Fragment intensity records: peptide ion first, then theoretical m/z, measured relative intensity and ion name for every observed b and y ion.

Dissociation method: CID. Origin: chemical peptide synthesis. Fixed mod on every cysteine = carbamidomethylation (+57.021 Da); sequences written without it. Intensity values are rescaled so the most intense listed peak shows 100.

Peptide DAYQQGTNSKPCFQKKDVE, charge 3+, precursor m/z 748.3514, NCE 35
245.629 (1) (y4++)
247.129 (1) (y2+)
350.135 (8) (b3+)
362.156 (1) (y3+)
447.240 (1) (y7++)
478.193 (5) (b4+)
490.251 (3) (y4+)
527.255 (1) (y8++)
547.249 (1) (b10++)
575.782 (25) (y9++)
606.252 (8) (b5+)
618.346 (3) (y5+)
639.829 (8) (y10++)
663.273 (4) (b6+)
675.791 (2) (b12++)
683.345 (11) (y11++)
740.367 (9) (y12++)
764.321 (1) (b7+)
790.891 (14) (y13++)
813.354 (1) (b14++)
819.401 (100) (y14++)
877.402 (2) (b15++)
878.364 (1) (b8+)
883.431 (48) (y15++)
893.473 (2) (y7+)
941.449 (4) (b16++)
947.460 (31) (y16++)
965.396 (3) (b9+)
998.963 (9) (b17++)
1028.991 (17) (y17++)
1053.503 (1) (y8+)
1093.491 (2) (b10+)
1150.556 (8) (y9+)
1278.651 (1) (y10+)
1350.574 (1) (b12+)
1365.683 (1) (y11+)
1479.726 (1) (y12+)
1497.643 (1) (b13+)

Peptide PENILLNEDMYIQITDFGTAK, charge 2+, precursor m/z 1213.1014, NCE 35
341.146 (6) (b3+)
376.219 (7) (y4+)
454.230 (19) (b4+)
523.287 (32) (y5+)
547.298 (1) (y10++)
567.314 (29) (b5+)
638.314 (26) (y6+)
680.398 (33) (b6+)
694.350 (2) (y12++)
739.362 (54) (y7+)
794.441 (14) (b7+)
852.446 (46) (y8+)
873.406 (2) (y15++)
923.483 (22) (b8+)
980.505 (100) (y9+)
986.490 (6) (y17++)
1038.510 (28) (b9+)
1093.589 (82) (y10+)
1100.054 (14) (y19++)
1164.575 (11) (y20++)
1169.551 (53) (b10+)
1256.652 (61) (y11+)
1332.614 (23) (b11+)
1387.693 (51) (y12+)
1445.698 (37) (b12+)
1502.720 (62) (y13+)
1573.757 (19) (b13+)
1631.762 (48) (y14+)
1686.841 (26) (b14+)
1745.805 (90) (y15+)
1787.888 (7) (b15+)
1858.889 (64) (y16+)
1902.915 (15) (b16+)
1971.973 (31) (y17+)

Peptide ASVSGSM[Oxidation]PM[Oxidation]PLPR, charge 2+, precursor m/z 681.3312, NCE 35
258.145 (1) (b3+)
272.172 (23) (y2+)
345.177 (4) (b4+)
385.256 (2) (y3+)
402.198 (1) (b5+)
437.220 (1) (y7++)
480.736 (1) (y8++)
482.309 (28) (y4+)
489.230 (2) (b6+)
509.246 (1) (y9++)
552.762 (33) (y10++)
602.297 (24) (y11++)
629.344 (3) (y5+)
636.266 (21) (b7+)
645.813 (4) (y12++)
726.397 (100) (y6+)
733.319 (1) (b8+)
873.432 (13) (y7+)
880.354 (14) (b9+)
960.464 (14) (y8+)
977.407 (1) (b10+)
1017.486 (24) (y9+)
1090.491 (27) (b11+)
1104.518 (14) (y10+)
1187.543 (1) (b12+)
1203.586 (1) (y11+)

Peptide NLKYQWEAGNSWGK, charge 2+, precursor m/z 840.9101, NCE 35
356.229 (5) (b3+)
360.177 (2) (y7++)
390.214 (10) (y3+)
477.246 (9) (y4+)
517.259 (1) (b8++)
519.293 (20) (b4+)
545.769 (2) (b9++)
591.289 (9) (y5+)
646.307 (4) (b11++)
647.351 (20) (b5+)
648.310 (31) (y6+)
663.299 (2) (y11++)
719.347 (49) (y7+)
727.347 (100) (y12++)
739.347 (2) (b12++)
767.857 (6) (b13++)
783.889 (25) (y13++)
833.430 (11) (b6+)
848.390 (19) (y8+)
962.473 (16) (b7+)
1033.510 (17) (b8+)
1034.469 (59) (y9+)
1090.532 (4) (b9+)
1162.528 (41) (y10+)
1204.575 (14) (b10+)
1291.607 (7) (b11+)
1325.591 (93) (y11+)
1453.686 (7) (y12+)
1477.686 (8) (b12+)
1534.707 (6) (b13+)
1566.770 (1) (y13+)

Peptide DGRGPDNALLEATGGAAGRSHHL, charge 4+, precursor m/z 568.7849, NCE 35
165.082 (1) (b3++)
165.089 (1) (y4+++)
173.056 (1) (b2+)
193.593 (1) (b4++)
217.122 (1) (y5+++)
236.130 (1) (y6+++)
242.119 (1) (b5++)
247.130 (1) (y4++)
259.809 (1) (y7+++)
269.161 (2) (y2+)
283.488 (1) (y8+++)
299.633 (1) (b6++)
325.180 (1) (y5++)
329.157 (1) (b3+)
353.691 (2) (y6++)
355.185 (1) (y11+++)
356.654 (1) (b7++)
378.864 (1) (y12+++)
386.178 (1) (b4+)
389.209 (2) (y7++)
392.173 (15) (b8++)
406.220 (1) (y3+)
421.878 (2) (y13+++)
424.728 (1) (y8++)
448.715 (34) (b9++)
453.239 (10) (y9++)
459.573 (28) (y14+++)
481.749 (38) (y10++)
483.231 (4) (b5+)
493.252 (5) (y4+)
497.267 (15) (y15+++)
520.946 (3) (y16+++)
532.273 (31) (y11++)
593.963 (1) (b19+++)
597.303 (5) (y18+++)
598.258 (4) (b6+)
605.297 (15) (b12++)
622.973 (12) (b20+++)
632.313 (55) (y13++)
648.661 (1) (y20+++)
655.820 (33) (b13++)
668.660 (11) (b21+++)
684.331 (3) (b14++)
688.855 (100) (y14++)
706.374 (3) (y6+)
712.301 (4) (b7+)
712.842 (1) (b15++)
714.346 (8) (b22+++)
719.702 (1) (y22+++)
745.397 (20) (y15++)
748.360 (2) (b16++)
777.411 (3) (y7+)
783.338 (15) (b8+)
812.390 (1) (b18++)
848.449 (1) (y8+)
890.440 (1) (b19++)
895.451 (1) (y18++)
896.422 (15) (b9+)
905.470 (1) (y9+)
962.492 (1) (y10+)
972.488 (1) (y20++)
1002.486 (1) (b21++)
1009.506 (2) (b10+)
1050.538 (1) (y21++)
1063.539 (1) (y11+)
1134.576 (1) (y12+)
1138.549 (1) (b11+)
1209.586 (1) (b12+)

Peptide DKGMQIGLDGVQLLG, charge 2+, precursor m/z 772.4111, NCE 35
244.129 (1) (b2+)
301.151 (1) (b3+)
302.207 (2) (y3+)
365.681 (1) (b7++)
422.223 (1) (b8++)
430.266 (4) (y4+)
432.191 (1) (b4+)
508.247 (1) (b10++)
529.334 (1) (y5+)
560.250 (6) (b5+)
586.356 (2) (y6+)
621.811 (7) (b12++)
673.334 (23) (b6+)
678.353 (73) (b13++)
701.383 (8) (y7+)
730.355 (4) (b7+)
734.895 (100) (b14++)
814.467 (1) (y8+)
843.439 (13) (b8+)
871.488 (13) (y9+)
958.466 (7) (b9+)
984.572 (7) (y10+)
1015.488 (1) (b10+)
1112.631 (3) (y11+)
1114.556 (11) (b11+)
1242.615 (7) (b12+)
1243.672 (4) (y12+)
1300.693 (2) (y13+)
1355.699 (4) (b13+)

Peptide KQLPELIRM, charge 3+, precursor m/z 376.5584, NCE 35
129.084 (3) (b2++)
150.058 (4) (y1+)
210.125 (9) (y3++)
234.152 (9) (b4++)
257.161 (3) (b2+)
266.667 (51) (y4++)
298.674 (58) (b5++)
306.159 (20) (y2+)
331.189 (3) (y5++)
355.216 (50) (b6++)
370.245 (30) (b3+)
379.715 (1) (y6++)
411.758 (9) (b7++)
419.243 (100) (y3+)
436.257 (4) (y7++)
467.298 (7) (b4+)
489.808 (12) (b8++)
500.286 (1) (y8++)
532.328 (61) (y4+)
596.340 (65) (b5+)
661.370 (4) (y5+)
709.424 (9) (b6+)
758.423 (1) (y6+)

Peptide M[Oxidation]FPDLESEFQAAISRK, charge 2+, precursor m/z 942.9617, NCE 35
295.111 (3) (b2+)
303.214 (2) (y2+)
390.246 (6) (y3+)
392.164 (1) (b3+)
503.330 (6) (y4+)
507.191 (6) (b4+)
525.291 (1) (y9++)
568.807 (2) (y10++)
574.367 (12) (y5+)
620.275 (3) (b5+)
633.328 (3) (y11++)
645.404 (12) (y6+)
689.870 (10) (y12++)
747.383 (3) (y13++)
749.317 (5) (b6+)
773.463 (8) (y7+)
795.910 (100) (y14++)
836.349 (5) (b7+)
869.444 (19) (y15++)
869.909 (19) (b15++)
920.531 (29) (y8+)
965.392 (3) (b8+)
1049.574 (7) (y9+)
1112.460 (3) (b9+)
1136.606 (31) (y10+)
1240.519 (3) (b10+)
1265.648 (12) (y11+)
1311.556 (5) (b11+)
1378.733 (21) (y12+)
1382.593 (5) (b12+)
1493.759 (4) (y13+)
1495.677 (3) (b13+)
1582.709 (1) (b14+)
1590.812 (19) (y14+)
1737.881 (2) (y15+)
1738.811 (1) (b15+)